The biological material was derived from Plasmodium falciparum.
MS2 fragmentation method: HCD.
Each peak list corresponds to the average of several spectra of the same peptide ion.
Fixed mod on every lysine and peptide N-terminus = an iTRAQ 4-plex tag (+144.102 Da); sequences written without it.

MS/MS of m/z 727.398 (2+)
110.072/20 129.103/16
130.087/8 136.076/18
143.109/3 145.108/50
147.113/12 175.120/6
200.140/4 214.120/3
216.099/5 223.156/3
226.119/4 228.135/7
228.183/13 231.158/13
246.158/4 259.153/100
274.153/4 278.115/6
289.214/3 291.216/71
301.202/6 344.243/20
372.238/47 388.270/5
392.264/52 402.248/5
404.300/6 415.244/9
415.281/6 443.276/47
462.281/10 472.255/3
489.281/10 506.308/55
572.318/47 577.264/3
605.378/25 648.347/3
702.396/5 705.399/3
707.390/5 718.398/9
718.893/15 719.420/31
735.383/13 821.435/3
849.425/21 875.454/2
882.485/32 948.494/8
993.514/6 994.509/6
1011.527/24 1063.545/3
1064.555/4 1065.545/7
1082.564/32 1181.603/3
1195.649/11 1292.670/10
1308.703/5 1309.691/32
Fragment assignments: y1 +K = 291.216, y2 +T = 392.264, y3 +N = 506.308, y4 +V = 605.378, y5 +N = 719.420, y6 +Y = 882.485, y7 +E = 1011.527, y8 +A = 1082.564, y9 +I = 1195.649, b1 +N = 259.153, b2 +I = 372.238, b3 +A = 443.276, b4 +E = 572.318, b5 +Y = 735.383, b6 +N = 849.425, b7 +V = 948.494, y3-NH3 = 489.281, y5-NH3 = 702.396, y7-H2O = 993.514, y7-NH3 = 994.509, y8-H2O = 1064.555, y8-NH3 = 1065.545, a1 = 231.158, a2 = 344.243, a3 = 415.281, a5 = 707.390, a6 = 821.435, precursor-H2O++ = 718.398, precursor-NH3++ = 718.893, internal NV = 214.120, internal NT = 216.099, internal YN = 278.115, imm. Y = 136.076, intact tag = 145.108
Candidates:
  NIAEYNVNTK - 99%
Formula: C58[13C]6H104N16[15N]2O20
Matched intensity: 79%
Bond coverage: 9 of 9